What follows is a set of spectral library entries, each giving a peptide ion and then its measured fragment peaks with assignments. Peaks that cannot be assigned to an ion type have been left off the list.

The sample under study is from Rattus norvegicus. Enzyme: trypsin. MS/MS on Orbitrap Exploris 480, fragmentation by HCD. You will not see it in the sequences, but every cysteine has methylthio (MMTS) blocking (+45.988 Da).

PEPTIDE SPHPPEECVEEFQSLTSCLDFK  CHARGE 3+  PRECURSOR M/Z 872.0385
110.071,24 = imm. H
120.081,100 = imm. F
129.102,15 = y1-H2O
130.087,10 = y1-NH3
147.113,24 = y1
173.128,9 = internal SL-CO
201.124,11 = internal SL
229.120,10 = internal VE
276.135,12 = internal FQ
294.180,22 = y2
409.210,11 = y3
511.709,7 = b9++
576.222,15 = b10++
585.267,7 = y10-H2O++
640.747,17 = b11++
758.318,25 = y6
774.346,9 = b7
859.369,55 = y7
923.345,14 = b8
972.455,23 = y8
1022.415,17 = b9
1059.486,67 = y9
1151.442,19 = b10
1170.531,19 = y10-NH3
1187.559,16 = y10
1280.488,35 = b11
1334.634,8 = y11
1427.586,12 = b12
P(correct): 0.99

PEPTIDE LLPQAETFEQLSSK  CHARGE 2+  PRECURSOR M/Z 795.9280
129.102,16 = y1-H2O
130.086,7 = y1-NH3
147.113,17 = y1
199.180,37 = a2
227.175,32 = b2
234.144,7 = y2
297.155,8 = internal PQA
673.836,6 = y12-H2O++
674.327,21 = y6-NH3
682.838,100 = y12++
939.481,12 = y8
1068.522,14 = y9
1139.558,36 = y10
1267.604,6 = y11
P(correct): 0.99

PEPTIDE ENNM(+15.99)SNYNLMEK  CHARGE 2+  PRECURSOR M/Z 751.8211
129.102,50 = y1-H2O
130.086,25 = y1-NH3
136.076,19 = imm. Y
147.113,100 = y1
216.098,17 = a2
226.082,58 = b2-H2O
244.093,38 = b2
258.144,45 = y2-H2O
262.086,15 = internal NM(+15.99)
276.156,56 = y2
340.124,88 = b3-H2O
341.111,31 = b3-NH3
358.135,45 = b3
407.196,70 = y3
487.158,33 = b4-H2O
520.281,28 = y4
634.328,42 = y5
797.386,51 = y6
911.428,48 = y7
981.437,19 = y8-NH3
998.463,95 = y8
1145.499,35 = y9
1259.551,25 = y10
P(correct): 0.99

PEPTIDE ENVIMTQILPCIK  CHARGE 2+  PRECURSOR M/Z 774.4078
129.103,5 = y1-H2O
130.087,4 = y1-NH3
147.113,9 = y1
185.165,4 = internal VI-CO
213.161,3 = internal VI
214.119,2 = internal NV
216.098,4 = a2
226.082,21 = b2-H2O
227.065,3 = b2-NH3
230.115,4 = internal TQ
244.093,63 = b2
247.057,8 = internal PC
260.196,6 = y2
315.165,5 = a3
325.150,22 = b3-H2O
343.160,50 = b3
360.140,9 = internal LPC
361.153,5 = internal MTQ
409.195,4 = y3
438.235,14 = b4-H2O
506.246,100 = y4
619.330,23 = y5
670.328,3 = b6-H2O
732.416,12 = y6
798.382,3 = b7-H2O
843.444,5 = y7-NH3
860.473,11 = y7
911.471,3 = b8-H2O
912.457,2 = b8-NH3
929.476,6 = b8
961.522,41 = y8
1074.552,4 = y9-H2O
1092.561,62 = y9
1205.647,39 = y10
P(correct): 0.99